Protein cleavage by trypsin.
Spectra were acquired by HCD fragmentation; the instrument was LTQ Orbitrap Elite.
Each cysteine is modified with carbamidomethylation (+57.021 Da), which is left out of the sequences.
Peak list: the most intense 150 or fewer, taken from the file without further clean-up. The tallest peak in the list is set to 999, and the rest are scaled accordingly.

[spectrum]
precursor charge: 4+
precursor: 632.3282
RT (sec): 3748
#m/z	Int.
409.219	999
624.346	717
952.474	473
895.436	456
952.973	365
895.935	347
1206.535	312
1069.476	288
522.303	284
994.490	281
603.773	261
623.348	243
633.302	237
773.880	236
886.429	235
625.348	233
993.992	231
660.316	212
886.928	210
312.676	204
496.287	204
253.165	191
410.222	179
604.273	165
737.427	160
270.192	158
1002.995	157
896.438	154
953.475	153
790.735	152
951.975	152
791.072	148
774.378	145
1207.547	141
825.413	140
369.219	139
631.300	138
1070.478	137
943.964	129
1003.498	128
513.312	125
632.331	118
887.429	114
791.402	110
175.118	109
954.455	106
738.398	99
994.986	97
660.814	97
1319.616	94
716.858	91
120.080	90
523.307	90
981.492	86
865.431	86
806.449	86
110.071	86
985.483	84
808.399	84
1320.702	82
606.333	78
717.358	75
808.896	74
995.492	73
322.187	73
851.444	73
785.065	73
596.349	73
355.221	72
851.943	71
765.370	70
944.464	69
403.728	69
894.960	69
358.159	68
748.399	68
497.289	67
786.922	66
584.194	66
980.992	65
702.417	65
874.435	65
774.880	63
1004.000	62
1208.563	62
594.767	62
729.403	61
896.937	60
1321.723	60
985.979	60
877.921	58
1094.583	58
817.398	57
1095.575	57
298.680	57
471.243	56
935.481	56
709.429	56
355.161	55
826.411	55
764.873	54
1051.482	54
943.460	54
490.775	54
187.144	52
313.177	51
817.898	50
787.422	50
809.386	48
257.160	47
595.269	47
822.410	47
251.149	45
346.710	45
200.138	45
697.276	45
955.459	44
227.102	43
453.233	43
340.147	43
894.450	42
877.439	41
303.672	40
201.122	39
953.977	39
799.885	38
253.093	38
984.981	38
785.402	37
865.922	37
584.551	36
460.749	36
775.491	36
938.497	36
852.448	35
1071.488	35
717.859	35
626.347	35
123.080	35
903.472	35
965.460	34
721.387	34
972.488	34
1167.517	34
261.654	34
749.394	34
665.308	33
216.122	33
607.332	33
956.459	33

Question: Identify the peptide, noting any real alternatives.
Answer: {"RLRPEQLSNIIHDESDTISFR": "high"}

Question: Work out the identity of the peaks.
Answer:
- 110.071: imm(H)
- 120.080: imm(F)
- 175.118: y1
- 201.122: internal-LS
- 227.102: internal-PE
- 251.149: internal-IH
- 253.093: internal-HD
- 253.165: b2-17
- 261.654: y4^2
- 270.192: b2
- 322.187: y2
- 355.161: internal-PEQ
- 409.219: y3
- 410.222: y3+i
- 490.775: b8^2
- 496.287: internal-LRPE
- 497.289: internal-LRPE+i
- 522.303: y4
- 523.307: y4+i
- 594.767: y10-18^2
- 595.269: y10-18^2+i
- 603.773: y10^2
- 604.273: y10^2+i
- 606.333: y5-17
- 607.332: y5-17+i
- 623.348: y5
- 632.331: parent^4
- 660.316: y11^2
- 660.814: y11^2+i
- 716.858: y12^2
- 717.358: y12^2+i
- 717.859: y12^2+2i
- 764.873: y13-18^2
- 765.370: y13-17^2
- 773.880: y13^2
- 774.378: y13^2+i
- 774.880: y13^2+2i
- 786.922: b13^2
- 787.422: b13^2+i
- 790.735: y20^3
- 791.072: y20^3+i
- 791.402: y20^3+2i
- 808.399: y14-18^2
- 808.896: y14-18^2+i
- 817.398: y14^2
- 817.898: y14^2+i
- 825.413: y7
- 826.411: y7+i
- 851.444: b14^2
- 851.943: b14^2+i
- 852.448: b14^2+2i
- 865.431: y15-17^2
- 894.960: b15^2
- 943.460: b16-18^2
- 943.964: b16-17^2
- 944.464: b16-17^2+i
- 952.474: b16^2
- 952.973: b16^2+i
- 953.475: b16^2+2i
- 953.977: b16^2+3i
- 954.455: y8
- 955.459: y8+i
- 956.459: y8+2i
- 993.992: b17-18^2
- 994.490: b17-18^2+i
- 994.986: b17-18^2+2i
- 995.492: b17-18^2+3i
- 1002.995: b17^2
- 1003.498: b17^2+i
- 1004.000: b17^2+2i
- 1051.482: y9-18
- 1069.476: y9
- 1070.478: y9+i
- 1071.488: y9+2i
- 1094.583: b9
- 1206.535: y10
- 1207.547: y10+i
- 1319.616: y11

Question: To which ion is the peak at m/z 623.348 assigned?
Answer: mz=623.348; ion=y5; description=the last 5 residues (TISFR), charge 1+

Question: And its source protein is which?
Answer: Transcription regulatory protein SNF6 (SNF6, P18888), residues 84 to 104.